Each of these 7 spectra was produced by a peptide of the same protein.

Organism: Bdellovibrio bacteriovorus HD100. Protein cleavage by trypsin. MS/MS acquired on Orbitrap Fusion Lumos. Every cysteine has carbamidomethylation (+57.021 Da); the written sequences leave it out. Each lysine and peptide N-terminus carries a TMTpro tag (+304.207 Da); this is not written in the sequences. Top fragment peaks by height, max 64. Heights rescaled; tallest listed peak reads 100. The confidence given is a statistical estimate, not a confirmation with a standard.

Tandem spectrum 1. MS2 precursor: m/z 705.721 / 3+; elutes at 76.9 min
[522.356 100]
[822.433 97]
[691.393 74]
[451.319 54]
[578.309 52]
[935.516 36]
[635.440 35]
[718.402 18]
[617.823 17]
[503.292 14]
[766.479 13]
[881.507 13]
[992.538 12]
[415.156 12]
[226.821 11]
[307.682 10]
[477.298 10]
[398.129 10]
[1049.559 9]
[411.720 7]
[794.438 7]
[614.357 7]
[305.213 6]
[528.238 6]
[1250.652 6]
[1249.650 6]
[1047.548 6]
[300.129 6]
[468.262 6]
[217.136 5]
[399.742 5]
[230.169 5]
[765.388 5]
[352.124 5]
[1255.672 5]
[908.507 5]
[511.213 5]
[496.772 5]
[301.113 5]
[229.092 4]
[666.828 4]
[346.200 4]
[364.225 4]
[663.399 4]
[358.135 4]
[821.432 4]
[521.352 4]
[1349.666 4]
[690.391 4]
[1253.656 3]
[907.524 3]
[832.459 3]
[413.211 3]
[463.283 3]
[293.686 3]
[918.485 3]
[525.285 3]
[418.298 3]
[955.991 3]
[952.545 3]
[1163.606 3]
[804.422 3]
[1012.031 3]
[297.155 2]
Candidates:
1. GTDIMLGGNADMLAK (confident)
Explained peaks:
- 229.092: int(GGN)
- 300.129: int(GGNA)
- 301.113: int(NAD)
- 305.213: tag ion
- 358.135: int(GNAD)
- 451.319: y1
- 463.283: b2
- 468.262: y6-NH3++
- 522.356: y2
- 525.285: y7-NH3++
- 578.309: b3
- 635.440: y3
- 663.399: a4
- 691.393: b4
- 766.479: y4
- 794.438: a5
- 804.422: b5-H2O
- 822.433: b5
- 881.507: y5
- 907.524: a6
- 935.516: b6
- 952.545: y6
- 992.538: b7
- 1049.559: b8
- 1163.606: b9
- 1349.666: b11

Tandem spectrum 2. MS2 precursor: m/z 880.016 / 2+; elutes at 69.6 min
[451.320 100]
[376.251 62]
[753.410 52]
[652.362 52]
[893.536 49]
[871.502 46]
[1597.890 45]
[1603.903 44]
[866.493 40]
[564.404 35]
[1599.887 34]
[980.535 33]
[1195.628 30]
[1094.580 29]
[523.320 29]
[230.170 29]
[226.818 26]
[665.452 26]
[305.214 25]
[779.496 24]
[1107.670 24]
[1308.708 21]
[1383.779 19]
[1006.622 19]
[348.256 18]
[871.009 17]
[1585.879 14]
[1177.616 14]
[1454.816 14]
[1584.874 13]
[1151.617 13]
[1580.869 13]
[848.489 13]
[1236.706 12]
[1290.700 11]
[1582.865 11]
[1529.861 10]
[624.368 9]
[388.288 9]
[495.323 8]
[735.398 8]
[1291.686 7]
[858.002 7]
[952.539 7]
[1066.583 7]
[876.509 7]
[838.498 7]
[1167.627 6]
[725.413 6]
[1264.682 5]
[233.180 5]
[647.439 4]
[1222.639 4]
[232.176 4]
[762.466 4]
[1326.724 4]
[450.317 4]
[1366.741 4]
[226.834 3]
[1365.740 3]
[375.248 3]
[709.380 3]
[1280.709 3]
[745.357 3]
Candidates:
1. AFETLNNTIK (confident)
Explained peaks:
- 305.214: tag ion
- 348.256: a1
- 376.251: b1
- 451.320: y1
- 495.323: a2
- 523.320: b2
- 564.404: y2
- 624.368: a3
- 647.439: y3-H2O
- 652.362: b3
- 665.452: y3
- 725.413: a4
- 735.398: b4-H2O
- 753.410: b4
- 762.466: y4-NH3
- 779.496: y4
- 838.498: a5
- 848.489: b5-H2O
- 866.493: b5
- 871.009: p-H2O++
- 871.502: p-NH3++
- 876.509: y5-NH3
- 893.536: y5
- 952.539: a6
- 980.535: b6
- 1006.622: y6
- 1066.583: a7
- 1094.580: b7
- 1107.670: y7
- 1167.627: a8
- 1177.616: b8-H2O
- 1195.628: b8
- 1236.706: y8
- 1280.709: a9
- 1290.700: b9-H2O
- 1291.686: b9-NH3
- 1308.708: b9
- 1366.741: y9-NH3
- 1383.779: y9

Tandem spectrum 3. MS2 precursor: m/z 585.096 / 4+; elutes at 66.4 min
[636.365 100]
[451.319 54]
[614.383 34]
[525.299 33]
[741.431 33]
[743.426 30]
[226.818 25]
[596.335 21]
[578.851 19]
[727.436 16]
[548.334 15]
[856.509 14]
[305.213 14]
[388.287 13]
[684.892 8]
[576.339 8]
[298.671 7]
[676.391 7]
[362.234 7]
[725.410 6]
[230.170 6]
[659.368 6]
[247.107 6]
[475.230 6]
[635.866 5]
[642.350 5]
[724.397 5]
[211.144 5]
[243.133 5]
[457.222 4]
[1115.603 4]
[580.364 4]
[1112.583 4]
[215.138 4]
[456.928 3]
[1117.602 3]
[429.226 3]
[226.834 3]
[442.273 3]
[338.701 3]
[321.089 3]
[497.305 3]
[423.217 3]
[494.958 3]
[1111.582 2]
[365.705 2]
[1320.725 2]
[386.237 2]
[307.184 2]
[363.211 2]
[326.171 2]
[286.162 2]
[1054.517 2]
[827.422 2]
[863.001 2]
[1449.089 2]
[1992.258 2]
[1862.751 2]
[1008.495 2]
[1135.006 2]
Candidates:
1. GYAQKDPLIEYK (confident)
Explained peaks:
- 211.144: int(PL)
- 215.138: int(IE-CO)
- 243.133: int(IE)
- 305.213: tag ion
- 326.171: int(DPL)
- 362.234: b1
- 363.211: y3-H2O++
- 451.319: y1
- 497.305: a2
- 525.299: b2
- 548.334: int(KD)
- 578.851: b5++
- 596.335: b3
- 614.383: y2
- 636.365: b6++
- 676.391: int(QKD)
- 684.892: b7++
- 724.397: b4
- 725.410: y3-H2O
- 741.431: b8++
- 743.426: y3
- 856.509: y4
- 863.001: y9-NH3++

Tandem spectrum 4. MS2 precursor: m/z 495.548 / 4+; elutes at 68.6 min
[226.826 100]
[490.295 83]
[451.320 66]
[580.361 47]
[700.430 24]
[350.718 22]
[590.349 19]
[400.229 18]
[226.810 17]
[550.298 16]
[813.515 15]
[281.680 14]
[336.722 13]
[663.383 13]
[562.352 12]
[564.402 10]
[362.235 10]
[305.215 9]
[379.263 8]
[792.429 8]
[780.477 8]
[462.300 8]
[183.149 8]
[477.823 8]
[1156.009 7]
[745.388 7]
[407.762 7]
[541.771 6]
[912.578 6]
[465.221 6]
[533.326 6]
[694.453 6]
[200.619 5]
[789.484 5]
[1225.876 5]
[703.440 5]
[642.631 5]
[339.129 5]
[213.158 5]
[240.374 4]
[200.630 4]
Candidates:
1. GQPILVGTESIEK (confident)
Explained peaks:
- 213.158: int(LV)
- 281.680: y2-H2O++
- 305.215: tag ion
- 362.235: b1
- 451.320: y1
- 462.300: a2
- 490.295: b2
- 562.352: y2-H2O
- 580.361: y2
- 700.430: b4
- 780.477: y4
- 813.515: b5
- 912.578: b6

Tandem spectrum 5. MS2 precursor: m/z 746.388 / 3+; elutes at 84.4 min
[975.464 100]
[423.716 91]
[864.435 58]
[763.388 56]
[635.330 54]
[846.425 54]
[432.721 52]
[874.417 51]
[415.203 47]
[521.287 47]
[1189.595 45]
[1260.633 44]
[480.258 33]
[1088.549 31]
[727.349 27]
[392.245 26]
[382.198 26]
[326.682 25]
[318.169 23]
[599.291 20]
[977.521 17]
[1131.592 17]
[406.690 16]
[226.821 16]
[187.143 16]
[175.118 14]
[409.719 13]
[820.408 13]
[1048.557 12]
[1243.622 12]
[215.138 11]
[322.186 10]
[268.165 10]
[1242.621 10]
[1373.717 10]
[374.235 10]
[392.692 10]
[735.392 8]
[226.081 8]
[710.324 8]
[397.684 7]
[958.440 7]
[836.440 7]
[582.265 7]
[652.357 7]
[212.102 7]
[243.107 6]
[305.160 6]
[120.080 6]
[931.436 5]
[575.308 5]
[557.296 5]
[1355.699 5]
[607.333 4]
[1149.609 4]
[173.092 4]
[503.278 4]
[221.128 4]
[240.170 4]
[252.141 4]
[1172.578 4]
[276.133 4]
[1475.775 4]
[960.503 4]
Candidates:
1. SENQTLATITFQNYFR (confident)
Explained peaks:
- 120.080: imm(F)
- 173.092: int(AT)
- 175.118: y1
- 187.143: int(TL-CO)
- 215.138: int(TL)
- 243.107: int(NQ)
- 276.133: int(FQ)
- 305.160: y2-NH3
- 322.186: y2
- 392.245: b1
- 503.278: b2-H2O
- 521.287: b2
- 582.265: y4-NH3
- 599.291: y4
- 607.333: a3
- 635.330: b3
- 710.324: y5-NH3
- 727.349: y5
- 735.392: a4
- 763.388: b4
- 836.440: a5
- 846.425: b5-H2O
- 864.435: b5
- 874.417: y6
- 958.440: y7-NH3
- 975.464: y7
- 977.521: b6
- 1048.557: b7
- 1088.549: y8
- 1131.592: b8-H2O
- 1149.609: b8
- 1172.578: y9-NH3
- 1189.595: y9
- 1242.621: y10-H2O
- 1243.622: y10-H2O 13C
- 1260.633: y10
- 1355.699: y11-H2O
- 1373.717: y11

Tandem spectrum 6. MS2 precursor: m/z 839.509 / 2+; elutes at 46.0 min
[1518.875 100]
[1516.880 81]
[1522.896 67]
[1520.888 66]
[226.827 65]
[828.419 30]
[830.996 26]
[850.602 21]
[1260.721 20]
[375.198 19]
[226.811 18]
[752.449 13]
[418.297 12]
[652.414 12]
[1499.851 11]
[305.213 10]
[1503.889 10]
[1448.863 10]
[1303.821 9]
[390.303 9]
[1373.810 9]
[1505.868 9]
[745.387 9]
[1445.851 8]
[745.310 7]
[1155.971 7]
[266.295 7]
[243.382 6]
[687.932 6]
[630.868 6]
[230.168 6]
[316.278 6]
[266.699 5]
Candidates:
1. IKPQVEAER (confident)
Explained peaks:
- 305.213: tag ion
- 375.198: y3
- 390.303: a1
- 418.297: b1
- 630.868: y8++
- 652.414: b6++
- 687.932: b7++
- 752.449: b8++
- 828.419: y7
- 830.996: p-NH3++
- 850.602: b2
- 1260.721: y8
- 1303.821: b6
- 1503.889: b8

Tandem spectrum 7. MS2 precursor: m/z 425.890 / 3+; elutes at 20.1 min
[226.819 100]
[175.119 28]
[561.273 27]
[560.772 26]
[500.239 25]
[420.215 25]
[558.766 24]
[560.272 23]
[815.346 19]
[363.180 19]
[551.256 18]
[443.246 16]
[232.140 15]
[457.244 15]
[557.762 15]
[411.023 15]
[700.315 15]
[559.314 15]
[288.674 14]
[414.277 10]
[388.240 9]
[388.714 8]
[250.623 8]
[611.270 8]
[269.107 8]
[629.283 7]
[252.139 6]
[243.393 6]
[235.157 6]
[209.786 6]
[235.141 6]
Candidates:
1. RDAEHMGR (confident)
Explained peaks:
- 175.119: y1
- 232.140: y2
- 250.623: y4++
- 269.107: int(HM)
- 288.674: b2++
- 363.180: y3
- 388.714: b4++
- 420.215: p-NH3+++
- 457.244: b5++
- 500.239: y4
- 559.314: b2-NH3
- 611.270: y5-H2O
- 629.283: y5
- 700.315: y6
- 815.346: y7

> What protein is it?
Protein translocase subunit SecA (secA, Q6MR29).

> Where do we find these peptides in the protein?
RDAEHMGR (138-145), SENQTLATITFQNYFR (349-364), GQPILVGTESIEK (431-443), GTDIMLGGNADMLAK (492-506), IKPQVEAER (524-532), GYAQKDPLIEYK (774-785), AFETLNNTIK (791-800).

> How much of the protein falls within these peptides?
Sequence coverage: 83/889 residues, 9%.